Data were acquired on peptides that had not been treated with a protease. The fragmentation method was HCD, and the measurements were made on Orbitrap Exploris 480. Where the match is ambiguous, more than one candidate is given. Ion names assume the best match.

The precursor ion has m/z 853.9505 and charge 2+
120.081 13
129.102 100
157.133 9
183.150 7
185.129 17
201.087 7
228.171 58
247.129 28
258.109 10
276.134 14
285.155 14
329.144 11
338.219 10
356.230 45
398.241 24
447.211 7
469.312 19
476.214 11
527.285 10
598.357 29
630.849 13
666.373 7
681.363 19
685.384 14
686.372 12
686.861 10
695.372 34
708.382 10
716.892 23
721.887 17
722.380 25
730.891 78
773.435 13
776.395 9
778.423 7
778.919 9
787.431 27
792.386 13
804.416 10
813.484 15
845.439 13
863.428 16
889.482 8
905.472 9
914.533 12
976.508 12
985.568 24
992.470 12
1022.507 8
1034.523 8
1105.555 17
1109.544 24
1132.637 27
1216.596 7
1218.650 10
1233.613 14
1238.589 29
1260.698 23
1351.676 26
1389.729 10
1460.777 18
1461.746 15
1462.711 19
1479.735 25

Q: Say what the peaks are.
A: 120.081 [immonium F], 157.133 [AL-CO internal], 185.129 [AL internal], 201.087 [EA internal], 228.171 [b2], 247.129 [y2], 258.109 [QE internal], 276.134 [FQ internal], 329.144 [QEA internal], 338.219 [b3-H2O], 356.230 [b3], 398.241 [b7-H2O++], 447.211 [y4], 469.312 [b4], 476.214 [AFQE internal], 598.357 [b5], 630.849 [b11++], 685.384 [b6], 686.372 [b12-H2O++], 686.861 [b12-NH3++], 695.372 [b12++], 721.887 [b13-H2O++], 722.380 [b13-NH3++], 730.891 [b13++], 778.423 [b14-H2O++], 778.919 [b14-NH3++], 787.431 [b14++], 804.416 [y14++], 813.484 [b7], 845.439 [p-NH3++], 914.533 [b8], 985.568 [b9], 1022.507 [y9], 1109.544 [y10], 1132.637 [b10], 1238.589 [y11], 1260.698 [b11], 1351.676 [y12], 1389.729 [b12], 1460.777 [b13], 1462.711 [y13-NH3], 1479.735 [y13]

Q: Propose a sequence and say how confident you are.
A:
* VKQIESKTAFQEALD, 99%

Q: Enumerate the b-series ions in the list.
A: b2, b3, b4, b5, b6, b7, b8, b9, b10, b11, b12, b13 and b14.

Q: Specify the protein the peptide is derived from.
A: Thioredoxin (TXN, P10599, Homo sapiens), residues 2 to 16.

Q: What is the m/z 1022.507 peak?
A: What appears at m/z 1022.507 is y9, namely the last 9 residues (KTAFQEALD), charge 1+.